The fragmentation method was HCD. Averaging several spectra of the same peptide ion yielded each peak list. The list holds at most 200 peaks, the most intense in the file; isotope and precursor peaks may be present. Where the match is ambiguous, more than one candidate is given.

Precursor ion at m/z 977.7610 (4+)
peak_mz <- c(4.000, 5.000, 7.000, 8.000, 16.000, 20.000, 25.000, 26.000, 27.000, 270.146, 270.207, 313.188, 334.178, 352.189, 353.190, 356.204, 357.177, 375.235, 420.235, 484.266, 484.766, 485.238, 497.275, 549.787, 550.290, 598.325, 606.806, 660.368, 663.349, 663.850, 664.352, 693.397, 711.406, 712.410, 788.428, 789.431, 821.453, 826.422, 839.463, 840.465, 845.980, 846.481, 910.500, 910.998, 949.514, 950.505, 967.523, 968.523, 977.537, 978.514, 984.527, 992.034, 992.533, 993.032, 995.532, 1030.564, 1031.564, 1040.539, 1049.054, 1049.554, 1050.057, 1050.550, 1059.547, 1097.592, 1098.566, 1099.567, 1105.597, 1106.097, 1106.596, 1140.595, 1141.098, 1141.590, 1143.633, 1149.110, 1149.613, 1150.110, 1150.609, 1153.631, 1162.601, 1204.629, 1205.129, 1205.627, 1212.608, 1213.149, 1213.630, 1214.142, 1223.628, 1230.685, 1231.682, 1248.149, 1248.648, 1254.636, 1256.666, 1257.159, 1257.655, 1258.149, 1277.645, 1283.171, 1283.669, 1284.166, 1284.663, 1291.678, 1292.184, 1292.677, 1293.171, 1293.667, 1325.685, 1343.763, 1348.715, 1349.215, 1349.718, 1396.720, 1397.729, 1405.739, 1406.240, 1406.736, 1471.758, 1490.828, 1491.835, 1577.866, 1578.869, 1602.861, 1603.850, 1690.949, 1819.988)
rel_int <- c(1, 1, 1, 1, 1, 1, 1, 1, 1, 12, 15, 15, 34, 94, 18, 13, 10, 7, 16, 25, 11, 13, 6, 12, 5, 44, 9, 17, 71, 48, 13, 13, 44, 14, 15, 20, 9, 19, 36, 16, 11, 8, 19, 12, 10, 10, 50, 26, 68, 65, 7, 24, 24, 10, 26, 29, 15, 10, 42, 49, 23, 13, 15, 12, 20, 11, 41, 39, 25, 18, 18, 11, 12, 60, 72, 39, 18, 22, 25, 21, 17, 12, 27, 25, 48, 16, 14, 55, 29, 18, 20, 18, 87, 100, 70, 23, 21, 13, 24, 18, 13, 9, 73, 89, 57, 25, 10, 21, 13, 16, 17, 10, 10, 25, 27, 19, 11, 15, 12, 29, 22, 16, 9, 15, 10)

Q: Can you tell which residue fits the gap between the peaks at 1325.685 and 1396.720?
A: Spacing 71.035 -> alanine (A), residue mass 71.037.

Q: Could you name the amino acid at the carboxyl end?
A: Arginine (R)

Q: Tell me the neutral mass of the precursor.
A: M = (m/z − 1.00728) × 4 = 3907.015 Da.

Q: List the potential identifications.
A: TPASGALLQQMNLASQSLNYELSFISINKQGVESLR (good); or PTASGALLQQMNLASQSLNYELSFISINKQGVESLR (speculative)
Two adjacent residues could be the other way round.

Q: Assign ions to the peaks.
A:
270.146 → b3
357.177 → b4
375.235 → y3
485.238 → b6
497.275 → internal PASGAL
598.325 → b7
660.368 → y6
693.397 → b8-H2O
711.406 → b8
712.410 → b8 M+1
788.428 → y7
789.431 → y14 2+
821.453 → b9-H2O
839.463 → b9
840.465 → b9 M+1
845.980 → y15 2+
846.481 → y15 2+ M+1
910.500 → y16 2+
910.998 → y16 2+ M+1
949.514 → b10-H2O
950.505 → b10-NH3
967.523 → b10
968.523 → b10 M+1
992.034 → y17 2+
992.533 → y17 2+ M+1
993.032 → y17 2+ M+2
1030.564 → y9
1031.564 → y9 M+1
1040.539 → y18-NH3 2+
1049.054 → y18 2+
1049.554 → y18 2+ M+1
1050.057 → y18 2+ M+2
1050.550 → y18 2+ M+3
1098.566 → b11
1099.567 → b11 M+1
1105.597 → y19 2+
1106.097 → y19 2+ M+1
1106.596 → y19 2+ M+2
1140.595 → y20-NH3 2+
1141.098 → y20-NH3 2+ M+1
1141.590 → y20-NH3 2+ M+2
1149.110 → y20 2+
1149.613 → y20 2+ M+1
1150.110 → y20 2+ M+2
1150.609 → y20 2+ M+3
1204.629 → y21-NH3 2+
1205.129 → y21-NH3 2+ M+1
1205.627 → y21-NH3 2+ M+2
1212.608 → b12
1213.149 → y21 2+
1213.630 → y33 3+
1230.685 → y11
1231.682 → y11 M+1
1248.149 → y22-NH3 2+
1248.648 → y22-NH3 2+ M+1
1256.666 → y22 2+
1257.159 → y22 2+ M+1
1257.655 → y22 2+ M+2
1258.149 → y22 2+ M+3
1283.171 → y23-H2O 2+
1283.669 → y23-NH3 2+
1284.166 → y23-NH3 2+ M+1
1284.663 → y23-NH3 2+ M+2
1292.184 → y23 2+
1292.677 → y23 2+ M+1
1293.171 → y23 2+ M+2
1293.667 → y23 2+ M+3
1325.685 → b13
1343.763 → y12
1348.715 → y24 2+
1349.215 → y24 2+ M+1
1349.718 → y24 2+ M+2
1396.720 → b14
1397.729 → b14 M+1
1405.739 → y25 2+
1406.240 → y25 2+ M+1
1406.736 → y25 2+ M+2
1490.828 → y13
1491.835 → y13 M+1
1577.866 → y14
1578.869 → y14 M+1
1690.949 → y15
1819.988 → y16

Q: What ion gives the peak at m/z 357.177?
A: The peak at m/z 357.177 comes from b4, that is, the first 4 residues (TPAS), charge 1+.

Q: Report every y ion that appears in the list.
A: y3, y6, y7, y9, y11, y12, y13, y14, y15, y16, y17, y18, y19, y20, y21, y22, y23, y24, y25 and y33.

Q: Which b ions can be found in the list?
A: b3, b4, b6, b7, b8, b9, b10, b11, b12, b13 and b14.

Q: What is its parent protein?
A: Sigma-E factor regulatory protein RseB (rseB, P0AFX9), residues 24 to 59.